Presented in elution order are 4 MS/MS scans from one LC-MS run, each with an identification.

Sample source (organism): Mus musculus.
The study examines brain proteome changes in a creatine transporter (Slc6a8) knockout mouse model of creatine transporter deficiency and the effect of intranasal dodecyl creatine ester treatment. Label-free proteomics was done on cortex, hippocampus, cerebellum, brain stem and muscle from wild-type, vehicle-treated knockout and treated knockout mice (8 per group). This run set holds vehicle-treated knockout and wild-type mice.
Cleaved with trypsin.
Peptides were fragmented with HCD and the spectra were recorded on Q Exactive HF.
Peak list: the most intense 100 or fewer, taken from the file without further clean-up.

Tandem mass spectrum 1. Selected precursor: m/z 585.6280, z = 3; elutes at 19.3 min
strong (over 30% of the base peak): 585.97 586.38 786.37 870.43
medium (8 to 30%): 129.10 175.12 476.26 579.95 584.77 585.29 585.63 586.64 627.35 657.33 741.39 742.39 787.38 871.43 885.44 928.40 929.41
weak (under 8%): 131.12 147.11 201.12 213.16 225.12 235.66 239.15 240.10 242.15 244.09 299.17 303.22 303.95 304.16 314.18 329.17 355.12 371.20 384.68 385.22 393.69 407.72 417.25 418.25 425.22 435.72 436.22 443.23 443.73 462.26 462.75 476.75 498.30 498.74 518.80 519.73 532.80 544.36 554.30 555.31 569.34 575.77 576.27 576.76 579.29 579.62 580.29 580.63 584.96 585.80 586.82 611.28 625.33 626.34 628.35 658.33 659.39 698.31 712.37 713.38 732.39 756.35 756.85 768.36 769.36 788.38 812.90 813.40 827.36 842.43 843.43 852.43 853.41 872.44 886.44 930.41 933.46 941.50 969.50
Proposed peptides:
1) HTYQLELESLHQEK (probable)
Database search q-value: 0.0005; From protein: Isoform 5 of Dystonin (Dst, Q91ZU6-5); Measured neutral mass: 1753.862 Da
Peak identities: 147.11 y1, 741.39 y6, 371.20 y6++, 870.43 y7, 435.72 y7++, 885.44 b7, 443.23 b7++, 129.10 y1-H2O, 852.43 y7-H2O, 853.41 y7-NH3, 498.74 b8-H2O++, 579.95 parent-NH3+++, 585.63 parent+++, 436.22 y7++ 13C, 443.73 b7++ 13C, 580.29 parent-NH3+++ 13C, 580.63 parent-NH3+++ 13C2, 585.97 parent+++ 13C, 742.39 y6 13C, 871.43 y7 13C, 872.44 y7 13C2, 886.44 b7 13C

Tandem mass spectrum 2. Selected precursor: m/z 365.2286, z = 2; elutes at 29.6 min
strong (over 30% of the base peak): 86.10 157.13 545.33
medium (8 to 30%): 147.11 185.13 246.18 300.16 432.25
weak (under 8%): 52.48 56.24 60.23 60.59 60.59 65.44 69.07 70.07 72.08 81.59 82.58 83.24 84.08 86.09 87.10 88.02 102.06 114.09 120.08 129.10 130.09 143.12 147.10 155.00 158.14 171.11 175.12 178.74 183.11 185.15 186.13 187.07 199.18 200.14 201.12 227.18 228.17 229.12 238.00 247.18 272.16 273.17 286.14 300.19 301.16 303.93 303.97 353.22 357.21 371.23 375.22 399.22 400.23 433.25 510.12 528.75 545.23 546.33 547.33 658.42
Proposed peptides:
1) AILGEVK (confident)
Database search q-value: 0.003; From protein: Elongation factor 1-gamma (Eef1g, Q9D8N0); Measured neutral mass: 728.443 Da
Peak identities: 147.11 y1, 246.18 y2, 375.22 y3, 432.25 y4, 545.33 y5, 273.17 y5++, 658.42 y6, 185.13 b2, 129.10 y1-H2O, 130.09 y1-NH3, 228.17 y2-H2O, 357.21 y3-H2O, 157.13 a2, 143.12 int. LG-CO, 171.11 int. LG, 187.07 int. GE, 199.18 int. IL-CO, 201.12 int. EV-CO, 227.18 int. IL, 229.12 int. EV, 286.14 int. GEV, 300.16 int. LGE, 399.22 int. LGEV, 72.08 imm V, 84.08 imm K-NH3, 86.10 imm L/I, 102.06 imm E, 87.10 imm L/I 13C, 158.14 a2 13C, 186.13 b2 13C, 247.18 y2 13C, 301.16 int. LGE 13C, 433.25 y4 13C, 546.33 y5 13C, 547.33 y5 13C2

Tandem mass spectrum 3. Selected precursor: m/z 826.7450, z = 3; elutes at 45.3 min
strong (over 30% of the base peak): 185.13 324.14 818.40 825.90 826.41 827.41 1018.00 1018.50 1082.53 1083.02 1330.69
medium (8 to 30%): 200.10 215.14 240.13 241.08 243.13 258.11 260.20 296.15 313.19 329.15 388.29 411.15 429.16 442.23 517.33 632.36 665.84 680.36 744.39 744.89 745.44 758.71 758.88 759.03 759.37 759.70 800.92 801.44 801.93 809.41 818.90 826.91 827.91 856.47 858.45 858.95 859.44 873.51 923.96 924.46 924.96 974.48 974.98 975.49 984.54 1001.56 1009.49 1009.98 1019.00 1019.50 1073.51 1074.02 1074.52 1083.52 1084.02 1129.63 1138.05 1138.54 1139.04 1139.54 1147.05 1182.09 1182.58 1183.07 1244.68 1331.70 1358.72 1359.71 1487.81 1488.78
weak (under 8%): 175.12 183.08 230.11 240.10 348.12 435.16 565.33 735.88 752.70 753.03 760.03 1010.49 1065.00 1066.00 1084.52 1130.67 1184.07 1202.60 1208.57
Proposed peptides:
1) LAQESTM(ox)DVENDKQQLDEKLK (probable)
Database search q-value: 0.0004; From protein: Myosin-1 (Myh1, Q5SX40); Measured neutral mass: 2477.213 Da
Peak identities: 260.20 y2, 388.29 y3, 517.33 y4, 632.36 y5, 745.44 y6, 873.51 y7, 1001.56 y8, 565.33 y9++, 1244.68 y10, 1358.72 y11, 744.39 y12++, 1183.07 y20++, 185.13 b2, 313.19 b3, 442.23 b4, 856.47 y7-NH3, 984.54 y8-NH3, 735.88 y12-NH3++, 329.15 int. AQE, 744.89 y12++ 13C

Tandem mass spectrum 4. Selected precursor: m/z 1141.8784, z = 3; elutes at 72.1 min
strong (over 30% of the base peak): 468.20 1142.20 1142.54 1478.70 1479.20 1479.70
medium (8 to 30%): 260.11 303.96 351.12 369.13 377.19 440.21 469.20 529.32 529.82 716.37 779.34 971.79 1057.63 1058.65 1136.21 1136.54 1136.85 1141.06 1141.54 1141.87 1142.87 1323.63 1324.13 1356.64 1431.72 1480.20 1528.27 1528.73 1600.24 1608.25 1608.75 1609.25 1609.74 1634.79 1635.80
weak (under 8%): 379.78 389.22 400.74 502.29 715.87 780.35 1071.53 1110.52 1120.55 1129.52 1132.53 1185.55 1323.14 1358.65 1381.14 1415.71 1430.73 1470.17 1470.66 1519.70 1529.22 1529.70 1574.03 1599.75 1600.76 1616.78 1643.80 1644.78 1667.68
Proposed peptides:
1) HAC(cam)VPVDFEEVHVSSNADEEDIRNAIMAIR (probable)
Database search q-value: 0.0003; From protein: Isocitrate dehydrogenase [NAD] subunit gamma 1, mitochondrial (Idh3g, P70404); Measured neutral mass: 3422.613 Da
Peak identities: 1057.63 y9, 529.32 y9++, 1430.73 y12, 715.87 y12++, 1616.78 y14, 1120.55 y20++, 1323.14 y23++, 1478.70 y26++, 1528.27 y27++, 1608.25 y28++, 1643.80 y29++, 369.13 b3, 468.20 b4, 779.34 b7, 1519.70 b13, 1528.73 y13-NH3, 1470.17 y26-NH3++, 1599.75 y28-NH3++, 1634.79 y29-H2O++, 351.12 b3-H2O, 440.21 a4, 1136.21 parent-NH3+++, 1141.87 parent+++, 469.20 b4 13C, 529.82 y9++ 13C, 716.37 y12++ 13C, 780.35 b7 13C, 1136.54 parent-NH3+++ 13C, 1142.20 parent+++ 13C, 1142.54 parent+++ 13C2, 1142.87 parent+++ 13C3, 1470.66 y26-NH3++ 13C, 1479.20 y26++ 13C, 1479.70 y26++ 13C2, 1480.20 y26++ 13C3, 1600.24 y28-NH3++ 13C, 1608.75 y28++ 13C, 1609.25 y28++ 13C2, 1609.74 y28++ 13C3